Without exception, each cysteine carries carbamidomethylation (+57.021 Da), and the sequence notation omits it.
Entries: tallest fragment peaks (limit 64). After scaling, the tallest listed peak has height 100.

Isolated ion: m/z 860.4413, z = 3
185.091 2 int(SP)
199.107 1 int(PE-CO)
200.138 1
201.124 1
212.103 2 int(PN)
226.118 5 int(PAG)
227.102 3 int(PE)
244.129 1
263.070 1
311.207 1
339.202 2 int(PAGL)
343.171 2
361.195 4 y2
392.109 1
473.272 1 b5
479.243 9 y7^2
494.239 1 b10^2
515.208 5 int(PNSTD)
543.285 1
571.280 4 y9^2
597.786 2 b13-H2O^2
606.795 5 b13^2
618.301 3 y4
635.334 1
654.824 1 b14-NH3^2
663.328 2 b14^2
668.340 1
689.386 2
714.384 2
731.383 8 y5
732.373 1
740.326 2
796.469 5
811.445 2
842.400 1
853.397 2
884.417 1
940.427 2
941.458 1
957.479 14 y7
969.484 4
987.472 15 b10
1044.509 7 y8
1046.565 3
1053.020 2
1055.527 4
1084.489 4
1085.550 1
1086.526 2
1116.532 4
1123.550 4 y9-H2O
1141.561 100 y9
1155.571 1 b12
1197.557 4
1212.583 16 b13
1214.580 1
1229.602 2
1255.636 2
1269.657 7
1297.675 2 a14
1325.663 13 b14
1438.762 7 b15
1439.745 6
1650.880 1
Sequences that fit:
#1 KVGTSPNSTDPAGLIPSPELQEWR: highly likely
Elemental formula: C113H179N31O38
Calculated mass: 2578.3027 Da
Precursor mass error: -0.3 ppm
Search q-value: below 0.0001
Source protein: Glutathione synthetase (MEDL_14301, A0A8S3QSP1)

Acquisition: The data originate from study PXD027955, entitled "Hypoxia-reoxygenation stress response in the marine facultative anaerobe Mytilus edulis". The sample under study is from Mytilus edulis. Experimental condition: material: digestive gland mitochondria; extract: phosphoprotein enrichment; treatment: normoxic control. Enzyme: trypsin. Measured on Q Exactive.